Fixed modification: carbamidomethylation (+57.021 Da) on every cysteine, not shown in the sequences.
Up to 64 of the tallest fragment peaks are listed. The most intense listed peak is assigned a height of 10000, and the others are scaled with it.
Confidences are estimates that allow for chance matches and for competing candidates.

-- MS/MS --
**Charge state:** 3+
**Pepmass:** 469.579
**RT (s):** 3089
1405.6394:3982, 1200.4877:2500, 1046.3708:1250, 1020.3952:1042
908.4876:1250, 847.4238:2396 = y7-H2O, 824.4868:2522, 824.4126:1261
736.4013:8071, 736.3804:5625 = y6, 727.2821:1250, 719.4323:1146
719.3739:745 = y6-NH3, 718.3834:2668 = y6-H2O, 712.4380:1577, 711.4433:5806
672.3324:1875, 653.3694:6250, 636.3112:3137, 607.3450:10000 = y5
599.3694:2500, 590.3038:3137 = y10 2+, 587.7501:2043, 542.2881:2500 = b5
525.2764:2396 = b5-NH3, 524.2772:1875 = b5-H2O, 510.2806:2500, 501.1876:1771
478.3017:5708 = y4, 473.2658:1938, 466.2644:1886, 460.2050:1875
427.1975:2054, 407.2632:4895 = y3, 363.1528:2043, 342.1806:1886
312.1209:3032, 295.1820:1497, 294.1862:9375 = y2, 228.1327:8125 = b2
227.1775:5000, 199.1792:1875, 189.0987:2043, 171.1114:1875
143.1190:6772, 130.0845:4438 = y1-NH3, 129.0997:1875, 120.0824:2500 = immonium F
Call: INLNSEEEALFK
How sure: 99%
Modifications: none
Elemental formula: C62H99N15O22
Monoisotopic mass: 1405.7089 Da
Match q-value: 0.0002
Order not shown by the fragments: I1-N2, L3-S5, F11-K12

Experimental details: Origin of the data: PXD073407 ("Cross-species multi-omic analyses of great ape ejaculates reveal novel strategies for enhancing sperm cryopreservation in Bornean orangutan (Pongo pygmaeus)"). Species listed for the study: Pan troglodytes and Pongo pygmaeus. The protein sample was treated with trypsin for digestion. The data come from Orbitrap Fusion.